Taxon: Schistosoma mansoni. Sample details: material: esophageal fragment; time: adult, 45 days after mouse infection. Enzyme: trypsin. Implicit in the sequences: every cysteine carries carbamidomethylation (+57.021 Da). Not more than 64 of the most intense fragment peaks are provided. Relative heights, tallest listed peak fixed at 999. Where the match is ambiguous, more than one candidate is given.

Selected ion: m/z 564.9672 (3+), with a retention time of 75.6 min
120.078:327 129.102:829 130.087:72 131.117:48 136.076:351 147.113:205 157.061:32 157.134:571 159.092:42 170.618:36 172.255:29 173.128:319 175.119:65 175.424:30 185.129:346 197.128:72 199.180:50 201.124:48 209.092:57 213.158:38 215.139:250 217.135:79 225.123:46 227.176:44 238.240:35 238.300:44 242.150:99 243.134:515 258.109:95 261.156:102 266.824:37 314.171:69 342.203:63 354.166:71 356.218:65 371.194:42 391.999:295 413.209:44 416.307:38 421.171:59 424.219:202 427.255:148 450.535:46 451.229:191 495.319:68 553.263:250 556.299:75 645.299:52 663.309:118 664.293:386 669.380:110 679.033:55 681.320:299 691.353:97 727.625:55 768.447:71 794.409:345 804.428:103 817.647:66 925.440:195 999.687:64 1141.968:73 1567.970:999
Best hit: ALLELEVMLQEYNK [very strong]
Mods: none
Elemental formula: C76H125N17O24S
Monoisotopic mass: 1691.8804 Da
Mass error: -0.4 ppm
Bonds covered: 10 of 13
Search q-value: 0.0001
Neutral mass: 1691.880 Da
Order not shown by the fragments: A1-L2, L3-E4, L5-E6
Annotation:
129.102 → y1-H2O
157.134 → a2
664.293 → y5-NH3
136.076 → immonium Y
185.129 → b2
794.409 → y6
681.320 → y5
553.263 → y4
147.113 → y1
424.219 → y3
925.440 → y7
427.255 → b4
663.309 → y5-H2O
669.380 → b6
261.156 → y2
130.087 → y1-NH3
768.447 → b7
356.218 → internal-LLE
342.203 → internal-LEV
421.171 → internal-QEY
371.194 → internal-LQE